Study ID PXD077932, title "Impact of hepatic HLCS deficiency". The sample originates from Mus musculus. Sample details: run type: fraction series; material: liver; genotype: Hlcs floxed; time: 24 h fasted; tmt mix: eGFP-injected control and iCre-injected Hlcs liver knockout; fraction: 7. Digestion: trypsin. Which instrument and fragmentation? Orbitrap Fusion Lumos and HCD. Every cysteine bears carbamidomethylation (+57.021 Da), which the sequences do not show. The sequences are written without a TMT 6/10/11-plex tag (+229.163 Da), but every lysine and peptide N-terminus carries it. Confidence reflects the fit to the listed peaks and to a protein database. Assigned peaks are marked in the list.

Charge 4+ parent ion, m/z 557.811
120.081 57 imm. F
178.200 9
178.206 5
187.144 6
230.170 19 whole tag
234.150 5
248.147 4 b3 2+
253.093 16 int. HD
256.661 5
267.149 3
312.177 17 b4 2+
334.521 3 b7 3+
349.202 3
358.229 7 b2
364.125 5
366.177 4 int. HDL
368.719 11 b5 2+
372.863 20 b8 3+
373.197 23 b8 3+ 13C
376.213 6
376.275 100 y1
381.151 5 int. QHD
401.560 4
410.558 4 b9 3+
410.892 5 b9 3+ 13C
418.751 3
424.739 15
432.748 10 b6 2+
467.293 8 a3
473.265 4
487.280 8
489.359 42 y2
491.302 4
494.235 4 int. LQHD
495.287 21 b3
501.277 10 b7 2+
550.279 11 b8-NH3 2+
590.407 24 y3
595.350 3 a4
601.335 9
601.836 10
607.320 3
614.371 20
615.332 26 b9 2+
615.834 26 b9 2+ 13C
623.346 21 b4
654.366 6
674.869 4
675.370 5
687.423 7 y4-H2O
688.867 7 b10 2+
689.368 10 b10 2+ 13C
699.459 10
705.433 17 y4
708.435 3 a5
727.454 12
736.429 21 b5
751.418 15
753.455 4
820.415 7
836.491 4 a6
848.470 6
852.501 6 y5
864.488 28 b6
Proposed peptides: {"AGHQLQHDLFFDTLK": "firm, 99%"}
Mods: only the fixed ones
Theoretical neutral mass: 2227.2155 Da
Share of listed intensity explained: 76%
Bonds covered: 13 of 14
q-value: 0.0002
Protein: Glycine dehydrogenase (decarboxylating), mitochondrial (Gldc, Q91W43)
Neutral mass: 2227.215 Da
Order not shown by the fragments: A1-G2